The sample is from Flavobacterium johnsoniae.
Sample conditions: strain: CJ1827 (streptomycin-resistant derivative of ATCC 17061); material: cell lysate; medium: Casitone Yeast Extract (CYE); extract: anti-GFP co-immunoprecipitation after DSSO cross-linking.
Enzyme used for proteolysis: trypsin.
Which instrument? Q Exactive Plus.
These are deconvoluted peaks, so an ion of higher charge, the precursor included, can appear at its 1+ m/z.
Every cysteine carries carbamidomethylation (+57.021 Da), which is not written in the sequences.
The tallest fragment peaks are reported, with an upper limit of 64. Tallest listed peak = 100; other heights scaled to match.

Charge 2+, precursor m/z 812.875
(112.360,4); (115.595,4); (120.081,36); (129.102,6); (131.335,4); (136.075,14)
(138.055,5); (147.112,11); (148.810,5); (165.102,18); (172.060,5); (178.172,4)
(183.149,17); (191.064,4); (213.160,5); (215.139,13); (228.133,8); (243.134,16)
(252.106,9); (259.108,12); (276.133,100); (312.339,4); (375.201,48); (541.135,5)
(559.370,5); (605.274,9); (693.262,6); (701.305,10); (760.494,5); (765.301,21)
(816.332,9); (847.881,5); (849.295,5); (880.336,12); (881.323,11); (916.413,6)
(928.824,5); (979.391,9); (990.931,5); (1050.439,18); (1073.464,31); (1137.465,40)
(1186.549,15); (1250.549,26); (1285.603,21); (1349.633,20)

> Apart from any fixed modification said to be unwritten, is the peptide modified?
Yes. To report: oxidation on M12.

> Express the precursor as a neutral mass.
In daltons, 1623.735, from (m/z − 1.00728) × 2.

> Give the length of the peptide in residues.
Length: 14 residues.

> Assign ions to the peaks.
y5 = 605.274; y6 = 765.301; y7 = 880.336; y8 = 979.391; y9 = 1050.439; y10 = 1137.465; y11 = 1250.549; y12 = 1349.633; b2 = 276.133; b3 = 375.201; y6-CH4SO = 701.305; y7-CH4SO = 816.332; y10-CH4SO = 1073.464; y11-CH4SO = 1186.549; b2-NH3 = 259.108; int(VL) = 213.160; int(QV) = 228.133; imm F = 120.081

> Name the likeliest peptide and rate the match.
FQVLSAVDCPEM[Oxidation]GR
Confidence: 99%

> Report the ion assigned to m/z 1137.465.
The peak at m/z 1137.465 belongs to y10, i.e. the last 10 residues (SAVDCPEMGR), charge 1+.